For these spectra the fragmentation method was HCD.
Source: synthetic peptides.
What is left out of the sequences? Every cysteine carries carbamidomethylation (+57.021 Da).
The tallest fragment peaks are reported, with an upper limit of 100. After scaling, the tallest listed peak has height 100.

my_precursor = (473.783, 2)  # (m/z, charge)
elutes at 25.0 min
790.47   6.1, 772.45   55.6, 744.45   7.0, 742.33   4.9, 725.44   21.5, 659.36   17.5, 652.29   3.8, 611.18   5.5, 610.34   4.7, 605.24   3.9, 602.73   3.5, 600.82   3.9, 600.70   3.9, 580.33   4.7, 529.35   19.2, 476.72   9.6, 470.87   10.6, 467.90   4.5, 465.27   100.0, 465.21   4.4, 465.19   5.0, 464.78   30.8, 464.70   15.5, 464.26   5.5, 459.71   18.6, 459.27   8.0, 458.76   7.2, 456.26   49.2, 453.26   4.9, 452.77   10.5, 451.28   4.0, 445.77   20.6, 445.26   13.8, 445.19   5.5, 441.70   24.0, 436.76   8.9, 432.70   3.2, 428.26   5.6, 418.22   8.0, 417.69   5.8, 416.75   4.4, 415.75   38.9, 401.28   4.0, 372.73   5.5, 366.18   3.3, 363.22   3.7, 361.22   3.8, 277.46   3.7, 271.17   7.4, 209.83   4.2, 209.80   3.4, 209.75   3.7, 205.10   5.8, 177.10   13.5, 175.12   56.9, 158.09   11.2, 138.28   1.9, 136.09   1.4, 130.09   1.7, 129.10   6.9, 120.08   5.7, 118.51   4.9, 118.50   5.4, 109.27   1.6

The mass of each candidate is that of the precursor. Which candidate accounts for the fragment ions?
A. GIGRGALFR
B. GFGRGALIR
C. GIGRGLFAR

Candidate B: GFGRGALIR. Compare the matched b and y ions: 2 for A, 7 for B and 2 for C.

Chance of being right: 0.95
Ions assigned: 120.08 (immonium F), 158.09 (y1-NH3), 175.12 (y1), 177.10 (a2), 205.10 (b2), 271.17 (y2-NH3), 363.22 (y7-NH3(2+)), 401.28 (y3), 418.22 (b4), 436.76 (y8-NH3(2+)), 464.78 (p-H2O(2+)), 465.27 (p-NH3(2+)), 529.35 (y5), 659.36 (b7), 725.44 (y7-NH3), 744.45 (a8), 772.45 (b8)